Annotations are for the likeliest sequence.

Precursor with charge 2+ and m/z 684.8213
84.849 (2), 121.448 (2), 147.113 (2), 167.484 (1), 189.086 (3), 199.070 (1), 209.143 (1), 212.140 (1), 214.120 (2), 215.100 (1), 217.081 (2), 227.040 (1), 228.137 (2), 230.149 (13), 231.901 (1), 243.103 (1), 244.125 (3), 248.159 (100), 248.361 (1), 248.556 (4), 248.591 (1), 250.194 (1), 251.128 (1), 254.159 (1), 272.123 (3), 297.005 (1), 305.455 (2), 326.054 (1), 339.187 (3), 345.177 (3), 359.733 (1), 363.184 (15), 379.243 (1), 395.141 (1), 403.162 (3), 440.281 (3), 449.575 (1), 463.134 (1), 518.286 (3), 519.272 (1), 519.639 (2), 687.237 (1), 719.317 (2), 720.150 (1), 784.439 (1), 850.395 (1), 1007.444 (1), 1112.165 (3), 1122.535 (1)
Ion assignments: 147.11 -> y1 | 189.09 -> int(DT-CO) | 199.07 -> int(DT-H2O) | 215.10 -> int(VD) | 217.08 -> int(DT) | 230.15 -> y2-H2O | 248.16 -> y2 | 254.16 -> b2 | 272.12 -> int(GVD) | 345.18 -> y3-H2O | 363.18 -> y3 | 403.16 -> int(MGVD) | 519.27 -> y5 | 719.32 -> b6
Leading candidate: RPC(+57.02)FSAMGVDTK
ID confidence: confident, 99%
Modified residues: carbamidomethylation on C3
Molecular formula: C57H93N17O18S2
Calculated mass: 1367.6326 Da
Matched intensity: 72%
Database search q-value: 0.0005
Protein match: Albumin (LOC106041911, A0A8B9EC57)
Order taken from the database: R1-P2, C3-A6, G8-V9

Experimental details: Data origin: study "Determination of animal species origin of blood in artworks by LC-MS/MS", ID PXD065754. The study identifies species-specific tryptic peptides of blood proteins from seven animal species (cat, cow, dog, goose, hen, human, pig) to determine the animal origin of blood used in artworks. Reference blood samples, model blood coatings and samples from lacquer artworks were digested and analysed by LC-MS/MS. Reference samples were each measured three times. Sample conditions: extract: tryptic peptide digest. Protein digestion was performed with trypsin. What were the spectra measured on? timsTOF HT.